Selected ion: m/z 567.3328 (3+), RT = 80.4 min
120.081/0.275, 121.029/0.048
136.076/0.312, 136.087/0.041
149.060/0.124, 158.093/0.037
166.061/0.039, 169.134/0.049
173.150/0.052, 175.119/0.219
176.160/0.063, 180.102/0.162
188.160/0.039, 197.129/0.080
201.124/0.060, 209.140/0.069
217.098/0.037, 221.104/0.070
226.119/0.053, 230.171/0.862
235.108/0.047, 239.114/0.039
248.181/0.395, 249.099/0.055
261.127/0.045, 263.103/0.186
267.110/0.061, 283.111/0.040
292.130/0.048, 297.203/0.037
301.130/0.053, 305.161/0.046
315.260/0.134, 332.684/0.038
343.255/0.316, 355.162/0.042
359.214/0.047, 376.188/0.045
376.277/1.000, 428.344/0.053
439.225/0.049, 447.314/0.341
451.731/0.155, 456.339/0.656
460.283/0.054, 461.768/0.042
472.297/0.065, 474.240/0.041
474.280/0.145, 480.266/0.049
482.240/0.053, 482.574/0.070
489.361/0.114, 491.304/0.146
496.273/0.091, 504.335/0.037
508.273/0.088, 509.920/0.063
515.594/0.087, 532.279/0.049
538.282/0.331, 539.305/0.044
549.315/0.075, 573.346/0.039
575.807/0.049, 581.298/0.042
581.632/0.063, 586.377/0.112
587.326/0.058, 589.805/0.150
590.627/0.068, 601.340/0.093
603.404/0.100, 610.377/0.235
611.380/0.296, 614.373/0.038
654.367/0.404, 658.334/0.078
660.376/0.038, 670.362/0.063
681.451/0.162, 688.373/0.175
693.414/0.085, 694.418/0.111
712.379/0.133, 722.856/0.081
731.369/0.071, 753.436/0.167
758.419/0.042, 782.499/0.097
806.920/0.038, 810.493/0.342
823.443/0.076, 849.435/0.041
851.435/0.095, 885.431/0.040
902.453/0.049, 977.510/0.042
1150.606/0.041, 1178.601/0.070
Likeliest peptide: [TMT6plex]-LLPQEHVYDK[TMT6plex]
Match confidence: very strong, 99%
Elemental formula: C73[13C]8H128N16[15N]2O21
Precursor error: +3.2 ppm
Intensity explained: 40%
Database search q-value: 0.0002
Source protein: BBSome complex member BBS5 (Bbs5, Q9CZQ9)
Position in protein: 154-163
Protein's organism: Mus musculus
Observed mass: 1698.977 Da
Peak labels: 376.277 -> y(1)+ | 491.304 -> y(2)+ | 654.367 -> y(3)+ | 753.436 -> y(4)+ | 343.255 -> b(1)+ | 456.339 -> b(2)+ | 681.451 -> b(4)+ | 810.493 -> b(5)+ | 474.280 -> b(6)++ | 670.362 -> y(9)-H2O++ | 315.260 -> a(1)+ | 428.344 -> a(2)+ | 782.499 -> a(5)+ | 355.162 -> int. PQE | 136.076 -> Y immonium | 230.171 -> tag ion

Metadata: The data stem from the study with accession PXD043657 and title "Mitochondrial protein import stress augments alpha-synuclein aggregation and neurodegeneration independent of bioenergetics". Organism: Mus musculus. Sample details: material: spinal cord, Triton X-100 insoluble fraction; extract: 0.5% Triton X-100 insoluble fraction. The proteins had been digested by trypsin. Run on Orbitrap Fusion Lumos.